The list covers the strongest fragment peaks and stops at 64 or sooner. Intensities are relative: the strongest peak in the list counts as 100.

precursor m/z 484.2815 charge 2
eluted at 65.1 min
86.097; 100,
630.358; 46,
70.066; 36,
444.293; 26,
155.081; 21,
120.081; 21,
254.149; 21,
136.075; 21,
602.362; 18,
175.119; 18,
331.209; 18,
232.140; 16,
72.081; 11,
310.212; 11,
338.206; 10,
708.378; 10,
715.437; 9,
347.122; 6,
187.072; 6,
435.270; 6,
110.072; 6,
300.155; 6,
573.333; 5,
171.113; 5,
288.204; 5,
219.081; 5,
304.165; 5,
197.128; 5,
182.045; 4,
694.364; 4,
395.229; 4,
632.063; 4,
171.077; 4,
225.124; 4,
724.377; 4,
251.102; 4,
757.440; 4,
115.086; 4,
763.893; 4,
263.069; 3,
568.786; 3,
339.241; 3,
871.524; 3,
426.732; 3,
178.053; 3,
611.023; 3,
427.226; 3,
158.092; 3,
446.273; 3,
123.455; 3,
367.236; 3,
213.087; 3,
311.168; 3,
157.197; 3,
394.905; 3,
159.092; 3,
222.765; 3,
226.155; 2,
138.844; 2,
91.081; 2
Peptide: [-17.0265]-QLIGEIVGR
Estimated confidence: 0.99
Modified residues: cyclisation to pyroglutamate on the N-terminus | Precursor mass error: -1.4 ppm | Bonds covered: 7 of 8 | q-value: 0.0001 | From protein: Nucleoside diphosphate kinase (ndk, P74494) | Residues: 16-24 | Taxon: Synechocystis sp. | Stretches of unproven order: Q1-L2
Fragment annotation: y1 at 175.12; y2 at 232.14; y3 at 331.21; y4 at 444.29; y5 at 573.33; y6 at 630.36; b2 at 225.12; b3 at 338.21; b4 at 395.23; y1-NH3 at 158.09; a2 at 197.13; a3 at 310.21; a4 at 367.24; int(IG) at 171.11; int(GE) at 187.07; int(IGE) at 300.16; immonium V at 72.08; immonium L/I at 86.10

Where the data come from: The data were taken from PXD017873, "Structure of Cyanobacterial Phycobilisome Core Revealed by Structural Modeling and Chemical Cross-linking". The analysed material came from Synechocystis sp. PCC 6803 substr. GT-S. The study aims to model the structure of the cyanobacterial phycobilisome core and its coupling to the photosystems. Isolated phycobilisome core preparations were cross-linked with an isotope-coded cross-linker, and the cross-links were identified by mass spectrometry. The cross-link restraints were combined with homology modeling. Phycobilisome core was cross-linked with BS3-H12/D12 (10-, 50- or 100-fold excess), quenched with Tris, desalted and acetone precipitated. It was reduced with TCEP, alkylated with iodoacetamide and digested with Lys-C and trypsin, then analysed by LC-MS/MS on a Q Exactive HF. Conditions of this sample: treatment: BS3 chemical cross-linking. The proteins underwent trypsin digestion. Measurements were performed with Q Exactive HF as the instrument.